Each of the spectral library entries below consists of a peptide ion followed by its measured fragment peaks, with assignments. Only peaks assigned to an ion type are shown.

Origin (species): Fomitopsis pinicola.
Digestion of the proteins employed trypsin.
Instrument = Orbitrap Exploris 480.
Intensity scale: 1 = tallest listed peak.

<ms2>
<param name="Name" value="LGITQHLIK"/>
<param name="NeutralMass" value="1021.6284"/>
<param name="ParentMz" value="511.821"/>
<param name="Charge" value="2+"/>
<mz_array>129.1016 130.0867 143.1181 147.1128 171.1138 455.2802 480.2550 638.4001 650.3587 739.4507 763.4517 909.5519</mz_array>
<intensity_array>1.000 0.548 0.436 0.761 0.333 0.301 0.302 0.274 0.378 0.878 0.234 0.655</intensity_array>
<assignment>"y1-H2O" "y1-NH3" "a2" "y1" "b2" "y8 2+" "int ITQH" "y5" "b6" "y6" "b7" "y8"</assignment>
</ms2>
Assignment confidence: 0.99

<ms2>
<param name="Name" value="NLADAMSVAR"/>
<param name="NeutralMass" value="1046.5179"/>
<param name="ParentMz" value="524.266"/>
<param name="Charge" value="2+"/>
<mz_array>175.1194 200.1393 228.1348 432.2542 634.3329 749.3652 820.3962</mz_array>
<intensity_array>0.306 1.000 0.299 0.161 0.306 0.472 0.874</intensity_array>
<assignment>"y1" "a2" "b2" "y4" "y6" "y7" "y8"</assignment>
</ms2>
Assignment confidence: 0.99

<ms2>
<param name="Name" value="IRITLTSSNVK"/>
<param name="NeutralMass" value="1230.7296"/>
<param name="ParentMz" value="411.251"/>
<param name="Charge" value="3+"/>
<mz_array>129.1027 130.0868 147.1125 242.6637 447.2537 466.3186 484.3265 534.2899 597.4128 635.3408</mz_array>
<intensity_array>1.000 0.319 0.565 0.276 0.408 0.546 0.734 0.868 0.592 0.505</intensity_array>
<assignment>"y1-H2O" "y1-NH3" "y1" "b4 2+" "y4" "b4-H2O" "b4" "y5" "b5" "y6"</assignment>
</ms2>
Assignment confidence: 0.99

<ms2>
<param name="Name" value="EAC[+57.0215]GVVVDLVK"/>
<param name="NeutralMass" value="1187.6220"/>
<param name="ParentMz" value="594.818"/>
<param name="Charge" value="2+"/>
<mz_array>129.1019 130.0866 133.0429 147.1127 173.0921 183.0767 201.0870 246.1835 314.1717 317.1294 328.1849 343.1074 359.2664 400.1296 427.2551 474.2971 573.3566 672.4304 771.5056 828.5197 988.5479</mz_array>
<intensity_array>0.316 0.199 1.000 0.435 0.467 0.224 0.160 0.227 0.189 0.242 0.152 0.352 0.198 0.265 0.223 0.270 0.349 0.772 0.177 0.515 0.214</intensity_array>
<assignment>"y1-H2O" "y1-NH3" "imm C(cam)" "y1" "a2" "b2-H2O" "b2" "y2" "int VVD" "int C[+57.0215]GV" "int VDL" "b3-H2O" "y3" "b4-H2O" "int VVDL" "y4" "y5" "y6" "y7" "y8" "y9"</assignment>
</ms2>
Assignment confidence: 0.99